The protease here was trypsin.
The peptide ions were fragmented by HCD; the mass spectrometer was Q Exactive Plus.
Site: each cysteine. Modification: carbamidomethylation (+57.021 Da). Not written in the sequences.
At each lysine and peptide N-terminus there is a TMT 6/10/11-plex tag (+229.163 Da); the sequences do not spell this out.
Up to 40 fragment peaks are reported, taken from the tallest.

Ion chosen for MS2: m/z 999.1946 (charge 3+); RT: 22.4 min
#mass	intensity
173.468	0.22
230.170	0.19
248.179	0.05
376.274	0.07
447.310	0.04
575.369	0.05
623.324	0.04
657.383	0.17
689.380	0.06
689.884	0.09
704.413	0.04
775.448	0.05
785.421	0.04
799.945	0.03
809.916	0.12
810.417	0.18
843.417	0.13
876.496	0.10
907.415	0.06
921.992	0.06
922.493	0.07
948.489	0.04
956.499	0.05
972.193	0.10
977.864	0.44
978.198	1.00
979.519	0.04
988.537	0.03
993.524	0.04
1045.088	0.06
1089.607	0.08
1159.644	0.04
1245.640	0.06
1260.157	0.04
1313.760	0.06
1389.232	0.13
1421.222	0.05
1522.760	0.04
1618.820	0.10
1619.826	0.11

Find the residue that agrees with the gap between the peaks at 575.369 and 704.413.
Subtraction gives 129.044, which matches the residue mass of glutamate (E) (129.043).

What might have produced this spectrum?
M[Oxidation]TQWDIKPPGYDNVTAEQAK, probability 0.99

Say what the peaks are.
376.274 [y1] | 447.310 [y2] | 575.369 [y3] | 704.413 [y4] | 775.448 [y5] | 876.496 [y6] | 1089.607 [y8] | 1618.820 [y13] | 809.916 [y13^2] | 988.537 [y14^2] | 1045.088 [y15^2] | 907.415 [b5] | 689.380 [b7^2] | 843.417 [b5-CH4SO] | 956.499 [b6-CH4SO] | 1313.760 [b7-CH4SO] | 977.864 [precursor-CH4SO^3] | 993.524 [precursor-NH3^3] | 230.170 [intact tag] | 689.884 [b7^2 13C] | 810.417 [y13^2 13C] | 978.198 [precursor-CH4SO^3 13C] | 1619.826 [y13 13C]

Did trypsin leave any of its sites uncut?
The peptide contains none.